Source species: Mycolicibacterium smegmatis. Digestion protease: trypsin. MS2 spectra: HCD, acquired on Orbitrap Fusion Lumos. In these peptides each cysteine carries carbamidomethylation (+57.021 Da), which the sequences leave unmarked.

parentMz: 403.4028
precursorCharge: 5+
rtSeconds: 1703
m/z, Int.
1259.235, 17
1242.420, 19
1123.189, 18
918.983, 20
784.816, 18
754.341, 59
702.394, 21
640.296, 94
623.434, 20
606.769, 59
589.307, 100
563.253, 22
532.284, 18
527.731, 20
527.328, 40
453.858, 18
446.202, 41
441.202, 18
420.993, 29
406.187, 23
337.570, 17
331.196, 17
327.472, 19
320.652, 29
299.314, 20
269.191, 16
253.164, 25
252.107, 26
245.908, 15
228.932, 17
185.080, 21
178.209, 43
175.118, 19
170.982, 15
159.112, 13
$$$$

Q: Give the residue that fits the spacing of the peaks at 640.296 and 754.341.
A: The residue mass of asparagine (N) is 114.043, which matches the gap of 114.045.

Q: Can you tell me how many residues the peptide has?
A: 17 residues in total.

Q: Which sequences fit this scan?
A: IRFDGLVSAYHNPHCAR - confident

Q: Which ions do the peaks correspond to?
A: 175.118 -> y1+; 406.187 -> y3+; 640.296 -> y5+; 320.652 -> y5++; 754.341 -> y6+; 446.202 -> y7++; 527.731 -> y8++; 563.253 -> y9++; 606.769 -> y10++; 532.284 -> b4+; 589.307 -> b5+; 702.394 -> b6+; 253.164 -> b2-NH3+; 252.107 -> internal-HN

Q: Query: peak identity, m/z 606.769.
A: The peak at m/z 606.769 is y10++: the last 10 residues (SAYHNPHCAR), charge 2+.

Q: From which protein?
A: Glycine/D-amino acid oxidase (MSMEG_6471, A0R696), residues 189 to 205; the same sequence is also encoded elsewhere (other genes: 1).

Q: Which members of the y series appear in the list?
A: y1, y3, y5, y6, y7, y8, y9 and y10.